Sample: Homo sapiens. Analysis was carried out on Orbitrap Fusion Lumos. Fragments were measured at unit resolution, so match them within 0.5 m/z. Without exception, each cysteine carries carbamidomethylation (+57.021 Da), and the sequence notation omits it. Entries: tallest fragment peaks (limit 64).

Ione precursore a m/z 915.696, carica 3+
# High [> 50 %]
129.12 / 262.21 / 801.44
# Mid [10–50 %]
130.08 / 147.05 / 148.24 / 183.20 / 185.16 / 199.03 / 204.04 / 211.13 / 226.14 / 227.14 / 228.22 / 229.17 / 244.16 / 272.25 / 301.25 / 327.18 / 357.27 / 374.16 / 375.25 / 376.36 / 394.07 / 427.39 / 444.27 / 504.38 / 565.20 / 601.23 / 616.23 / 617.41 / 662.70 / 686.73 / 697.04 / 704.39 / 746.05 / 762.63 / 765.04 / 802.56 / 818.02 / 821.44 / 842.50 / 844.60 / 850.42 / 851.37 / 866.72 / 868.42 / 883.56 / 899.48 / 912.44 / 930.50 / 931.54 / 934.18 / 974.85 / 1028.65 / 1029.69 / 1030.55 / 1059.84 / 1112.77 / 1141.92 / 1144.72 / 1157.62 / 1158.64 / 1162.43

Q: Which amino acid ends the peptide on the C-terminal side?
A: It is lysine (K).

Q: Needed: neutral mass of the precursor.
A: Computed: 2744.066 Da. Method: (m/z − 1.00728) × 3.

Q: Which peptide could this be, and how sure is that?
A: KVEEDLKADEPS(+79.97)S(+79.97)EES(+79.97)DLEIDK
ID confidence: 0.99
Alternative assignments: none

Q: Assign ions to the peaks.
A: 147.05 (y1); 262.21 (y2); 375.25 (y3); 504.38 (y4); 617.41 (y5); 899.48 (y7); 228.22 (b2); 357.27 (b3); 601.23 (b5); 301.25 (b5++); 842.50 (b7); 129.12 (y1-H2O); 801.44 (y7-H3PO4); 930.50 (y8-H3PO4); 211.13 (b2-NH3); 662.70 (b12-H3PO4++ or y10++); 850.42 (b14-H2O++ or y13-H2O++); 1028.65 (b9 or y8); 1157.62 (y9 or b10); 802.56 (y7-H3PO4 isotope)

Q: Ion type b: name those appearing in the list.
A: b2, b3, b5 and b7.

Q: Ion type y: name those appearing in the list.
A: y1, y2, y3, y4, y5 and y7.

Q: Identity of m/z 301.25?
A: The peak at m/z 301.25 is the ion b5++, which here means the first 5 residues (KVEED), charge 2+.